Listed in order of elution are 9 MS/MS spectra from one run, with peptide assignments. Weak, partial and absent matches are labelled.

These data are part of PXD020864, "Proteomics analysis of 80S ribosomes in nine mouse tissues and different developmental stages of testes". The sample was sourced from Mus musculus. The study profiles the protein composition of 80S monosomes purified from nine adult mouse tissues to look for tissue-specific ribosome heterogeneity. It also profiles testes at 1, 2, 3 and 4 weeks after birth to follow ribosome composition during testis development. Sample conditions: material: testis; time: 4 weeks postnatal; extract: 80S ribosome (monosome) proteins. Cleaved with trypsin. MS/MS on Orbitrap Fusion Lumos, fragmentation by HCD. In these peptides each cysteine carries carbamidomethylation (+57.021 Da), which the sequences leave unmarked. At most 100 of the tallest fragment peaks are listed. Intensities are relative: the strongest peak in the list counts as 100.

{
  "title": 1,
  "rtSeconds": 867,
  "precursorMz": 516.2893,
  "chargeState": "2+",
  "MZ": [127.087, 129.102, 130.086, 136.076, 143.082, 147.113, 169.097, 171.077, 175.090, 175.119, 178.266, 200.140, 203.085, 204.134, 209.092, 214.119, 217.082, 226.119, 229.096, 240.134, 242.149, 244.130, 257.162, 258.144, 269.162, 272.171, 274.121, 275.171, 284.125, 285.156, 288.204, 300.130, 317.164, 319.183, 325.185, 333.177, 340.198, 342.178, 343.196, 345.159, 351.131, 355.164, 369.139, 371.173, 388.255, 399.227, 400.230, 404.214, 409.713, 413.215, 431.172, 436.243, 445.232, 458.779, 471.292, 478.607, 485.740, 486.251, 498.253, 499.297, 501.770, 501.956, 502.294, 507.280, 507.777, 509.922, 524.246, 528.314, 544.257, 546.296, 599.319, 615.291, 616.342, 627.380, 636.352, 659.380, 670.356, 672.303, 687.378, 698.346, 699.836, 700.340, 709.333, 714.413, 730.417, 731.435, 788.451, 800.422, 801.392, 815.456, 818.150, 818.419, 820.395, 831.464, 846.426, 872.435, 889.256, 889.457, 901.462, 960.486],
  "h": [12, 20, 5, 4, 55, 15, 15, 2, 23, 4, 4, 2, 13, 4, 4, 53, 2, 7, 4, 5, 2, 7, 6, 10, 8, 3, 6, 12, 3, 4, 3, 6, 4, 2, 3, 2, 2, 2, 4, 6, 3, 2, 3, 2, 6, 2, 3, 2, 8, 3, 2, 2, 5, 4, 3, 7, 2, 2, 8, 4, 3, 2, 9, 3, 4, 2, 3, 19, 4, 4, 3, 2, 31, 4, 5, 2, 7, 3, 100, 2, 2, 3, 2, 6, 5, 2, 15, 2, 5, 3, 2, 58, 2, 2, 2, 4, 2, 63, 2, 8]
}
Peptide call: DKVATLAEGK
Confidence: 90%
Elemental formula: C44H78N12O16; Order taken from the database: A4-T5
Identified fragments: y_1-18 at 129.102; y_1-17 at 130.086; y_1 at 147.113; y_2 at 204.134; b_2-18 at 226.119; b_2 at 244.130; b_5^2 at 258.144; b_3-18 at 325.185; y_3 at 333.177; b_3 at 343.196; y_4 at 404.214; y_9^2 at 458.779; b_5-17 at 498.253; prec-18^2 at 507.280; prec-17^2 at 507.777; y_8 at 788.451

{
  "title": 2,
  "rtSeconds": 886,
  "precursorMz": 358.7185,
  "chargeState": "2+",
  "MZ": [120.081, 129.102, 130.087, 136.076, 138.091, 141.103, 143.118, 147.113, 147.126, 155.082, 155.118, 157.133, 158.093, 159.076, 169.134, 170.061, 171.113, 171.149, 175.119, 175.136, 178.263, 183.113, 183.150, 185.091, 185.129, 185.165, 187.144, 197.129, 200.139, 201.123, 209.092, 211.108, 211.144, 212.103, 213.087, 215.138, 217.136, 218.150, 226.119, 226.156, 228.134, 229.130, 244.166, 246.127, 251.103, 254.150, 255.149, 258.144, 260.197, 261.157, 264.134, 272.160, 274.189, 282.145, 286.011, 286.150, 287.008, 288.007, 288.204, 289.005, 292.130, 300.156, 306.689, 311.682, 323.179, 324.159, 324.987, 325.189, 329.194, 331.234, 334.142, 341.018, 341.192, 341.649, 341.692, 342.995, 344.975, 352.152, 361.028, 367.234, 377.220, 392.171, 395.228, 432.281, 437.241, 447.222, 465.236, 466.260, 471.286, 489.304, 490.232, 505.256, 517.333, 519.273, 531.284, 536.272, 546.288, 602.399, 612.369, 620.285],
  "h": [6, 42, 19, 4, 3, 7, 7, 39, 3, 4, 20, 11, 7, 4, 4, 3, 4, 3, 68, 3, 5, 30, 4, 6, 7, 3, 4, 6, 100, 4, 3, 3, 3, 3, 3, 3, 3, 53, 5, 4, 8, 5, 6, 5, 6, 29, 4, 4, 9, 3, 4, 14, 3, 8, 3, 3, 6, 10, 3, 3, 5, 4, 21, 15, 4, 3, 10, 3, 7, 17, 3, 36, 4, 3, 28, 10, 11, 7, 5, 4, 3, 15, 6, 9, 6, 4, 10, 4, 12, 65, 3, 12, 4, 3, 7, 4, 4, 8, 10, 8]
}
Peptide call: NLGTIAK
Confidence: 80%
Close rivals: none of these, 20%
Identified fragments: y_1-18 at 129.102; y_1-17 at 130.087; y_1 at 147.113; a_2 at 200.139; y_2-17 at 201.123; b_2-17 at 211.108; y_2 at 218.150; b_2 at 228.134; internal LGT-18 at 254.150; internal LGT at 272.160; y_3 at 331.234; y_4 at 432.281; y_5 at 489.304

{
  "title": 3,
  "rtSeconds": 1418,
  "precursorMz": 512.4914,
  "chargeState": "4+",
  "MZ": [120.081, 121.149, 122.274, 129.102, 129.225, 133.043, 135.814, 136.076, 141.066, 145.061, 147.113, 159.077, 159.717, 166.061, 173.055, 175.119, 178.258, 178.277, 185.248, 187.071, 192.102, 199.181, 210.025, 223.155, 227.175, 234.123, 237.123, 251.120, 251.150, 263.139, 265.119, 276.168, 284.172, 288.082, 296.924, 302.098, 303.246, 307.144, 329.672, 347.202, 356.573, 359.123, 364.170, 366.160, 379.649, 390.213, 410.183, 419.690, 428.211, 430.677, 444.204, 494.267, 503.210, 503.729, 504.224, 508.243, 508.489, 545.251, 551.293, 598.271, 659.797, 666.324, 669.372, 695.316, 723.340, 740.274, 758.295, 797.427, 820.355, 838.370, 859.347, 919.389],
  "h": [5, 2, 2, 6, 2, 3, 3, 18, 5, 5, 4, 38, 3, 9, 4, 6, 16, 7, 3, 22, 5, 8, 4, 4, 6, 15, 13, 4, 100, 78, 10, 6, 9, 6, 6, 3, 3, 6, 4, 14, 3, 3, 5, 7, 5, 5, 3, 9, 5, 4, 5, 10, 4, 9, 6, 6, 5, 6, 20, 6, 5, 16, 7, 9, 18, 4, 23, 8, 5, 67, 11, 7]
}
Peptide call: KGDVASAHTCFSGALTHCK
Confidence: 80%
Close rivals: none of these, 20%
Identified fragments: imm. F at 120.081; y_1-18 at 129.102; imm. C(cam) at 133.043; y_1 at 147.113; b_4-17^2 at 192.102; y_2 at 307.144; y_5^2 at 329.672; y_8-18^2 at 428.211; y_3 at 444.204; y_4 at 545.251; b_13^2 at 659.797; b_14^2 at 695.316

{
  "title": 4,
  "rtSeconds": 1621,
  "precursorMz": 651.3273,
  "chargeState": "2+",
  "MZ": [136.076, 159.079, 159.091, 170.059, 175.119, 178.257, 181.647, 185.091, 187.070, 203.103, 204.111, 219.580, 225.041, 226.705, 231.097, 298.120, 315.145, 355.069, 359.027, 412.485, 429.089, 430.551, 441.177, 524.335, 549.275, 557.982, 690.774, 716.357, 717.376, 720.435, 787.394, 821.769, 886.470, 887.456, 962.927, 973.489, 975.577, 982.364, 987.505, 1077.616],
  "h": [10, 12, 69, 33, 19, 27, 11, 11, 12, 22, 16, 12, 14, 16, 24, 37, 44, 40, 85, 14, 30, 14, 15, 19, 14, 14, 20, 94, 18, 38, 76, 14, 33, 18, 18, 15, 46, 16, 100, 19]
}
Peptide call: WQTVAPSEQQK
Confidence: 85%
Close rivals: none of these, 15%
Elemental formula: C57H88N16O19; Order taken from the database: W1-Q2, P6-K11
Identified fragments: imm. W at 159.091; internal PS at 185.091; b_2-17 at 298.120; b_2 at 315.145; y_6 at 716.357; y_7 at 787.394; y_8 at 886.470; y_9 at 987.505

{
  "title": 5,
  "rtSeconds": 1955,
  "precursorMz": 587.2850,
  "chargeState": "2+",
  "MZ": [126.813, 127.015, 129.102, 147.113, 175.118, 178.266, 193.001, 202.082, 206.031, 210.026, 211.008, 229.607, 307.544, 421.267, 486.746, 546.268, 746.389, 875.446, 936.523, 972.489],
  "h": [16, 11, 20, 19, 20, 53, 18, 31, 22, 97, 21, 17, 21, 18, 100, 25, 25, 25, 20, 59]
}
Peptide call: SNPEEEVELK
Confidence: 85%
Close rivals: none of these, 15%
Elemental formula: C49H80N12O21; Order taken from the database: S1-N2, P3-E4, E5-L9
Identified fragments: y_1-18 at 129.102; y_1 at 147.113; b_2 at 202.082; y_8^2 at 486.746; y_6 at 746.389; y_8 at 972.489

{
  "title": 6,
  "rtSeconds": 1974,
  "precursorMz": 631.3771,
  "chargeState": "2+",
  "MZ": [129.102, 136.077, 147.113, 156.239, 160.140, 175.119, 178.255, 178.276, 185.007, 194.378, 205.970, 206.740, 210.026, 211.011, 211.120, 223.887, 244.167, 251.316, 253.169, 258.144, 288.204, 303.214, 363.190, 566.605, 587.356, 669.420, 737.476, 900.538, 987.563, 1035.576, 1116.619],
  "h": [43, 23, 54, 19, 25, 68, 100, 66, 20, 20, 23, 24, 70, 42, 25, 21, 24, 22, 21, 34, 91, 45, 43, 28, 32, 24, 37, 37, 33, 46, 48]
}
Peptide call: unassigned

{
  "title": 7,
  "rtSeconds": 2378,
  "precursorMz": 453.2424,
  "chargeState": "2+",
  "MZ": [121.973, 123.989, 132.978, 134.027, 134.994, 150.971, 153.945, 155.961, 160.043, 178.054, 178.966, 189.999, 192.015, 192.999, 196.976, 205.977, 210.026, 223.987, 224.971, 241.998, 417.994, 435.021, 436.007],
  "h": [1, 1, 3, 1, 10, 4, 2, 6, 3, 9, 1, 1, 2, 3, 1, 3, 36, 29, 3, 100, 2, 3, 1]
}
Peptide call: M[+15.9949]DLVGNIK
Confidence: 40%
Close rivals: none of these, 60%
Identified fragments: none made

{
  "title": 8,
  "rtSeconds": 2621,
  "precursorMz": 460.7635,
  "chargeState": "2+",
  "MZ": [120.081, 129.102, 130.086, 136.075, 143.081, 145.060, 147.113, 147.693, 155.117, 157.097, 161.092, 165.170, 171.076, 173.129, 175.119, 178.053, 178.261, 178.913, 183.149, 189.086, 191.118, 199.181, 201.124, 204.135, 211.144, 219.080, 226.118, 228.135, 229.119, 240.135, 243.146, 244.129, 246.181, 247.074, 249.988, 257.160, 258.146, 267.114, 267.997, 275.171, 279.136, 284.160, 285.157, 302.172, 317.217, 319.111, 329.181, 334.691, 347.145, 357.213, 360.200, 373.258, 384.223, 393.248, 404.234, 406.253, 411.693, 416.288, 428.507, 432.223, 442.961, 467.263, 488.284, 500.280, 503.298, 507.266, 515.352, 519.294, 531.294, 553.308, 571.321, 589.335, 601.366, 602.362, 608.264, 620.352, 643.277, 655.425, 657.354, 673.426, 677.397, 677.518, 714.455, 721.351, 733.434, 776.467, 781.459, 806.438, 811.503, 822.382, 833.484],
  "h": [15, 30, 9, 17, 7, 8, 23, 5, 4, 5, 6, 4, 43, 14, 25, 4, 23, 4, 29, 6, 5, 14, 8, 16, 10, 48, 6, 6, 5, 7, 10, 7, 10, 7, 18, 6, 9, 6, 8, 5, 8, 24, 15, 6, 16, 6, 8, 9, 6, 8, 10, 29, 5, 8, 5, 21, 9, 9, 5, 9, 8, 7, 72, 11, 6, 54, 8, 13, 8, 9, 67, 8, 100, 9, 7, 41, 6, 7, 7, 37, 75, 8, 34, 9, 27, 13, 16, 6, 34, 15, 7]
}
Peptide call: SGVGNIFVK
Confidence: 75%
Close rivals: none of these, 25%
Identified fragments: imm. F at 120.081; y_1-18 at 129.102; y_1-17 at 130.086; b_2 at 145.060; y_1 at 147.113; b_3-18 at 226.118; b_3 at 244.129; y_2 at 246.181; y_3 at 393.248; y_6 at 677.397; y_7 at 776.467; y_8 at 833.484

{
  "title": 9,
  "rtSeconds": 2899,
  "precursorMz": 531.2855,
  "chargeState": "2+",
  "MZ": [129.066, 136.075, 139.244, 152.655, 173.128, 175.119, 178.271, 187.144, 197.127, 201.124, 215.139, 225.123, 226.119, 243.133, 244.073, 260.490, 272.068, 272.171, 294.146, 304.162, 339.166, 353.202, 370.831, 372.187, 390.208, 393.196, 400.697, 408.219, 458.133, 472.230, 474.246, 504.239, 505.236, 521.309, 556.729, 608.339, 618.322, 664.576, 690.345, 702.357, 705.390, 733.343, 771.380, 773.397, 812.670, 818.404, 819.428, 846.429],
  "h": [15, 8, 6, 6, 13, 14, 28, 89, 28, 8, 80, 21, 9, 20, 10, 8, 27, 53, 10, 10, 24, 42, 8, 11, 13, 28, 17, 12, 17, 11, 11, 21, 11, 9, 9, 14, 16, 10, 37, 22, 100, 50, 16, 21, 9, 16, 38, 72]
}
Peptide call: ELNPSLNFK
Confidence: 85%
Close rivals: TLLDIDNTR selected as M+1, 5%
The fragments do not clearly separate these candidates.
Elemental formula: C48H76N12O15; Order taken from the database: E1-L2, N7-K9
Identified fragments (first sequence): a_2 at 215.139; b_2-18 at 225.123; b_2 at 243.133; b_3-18 at 339.166; y_6^2 at 353.202; y_3 at 408.219; y_4 at 521.309; y_5 at 608.339; y_6 at 705.390; y_7 at 819.428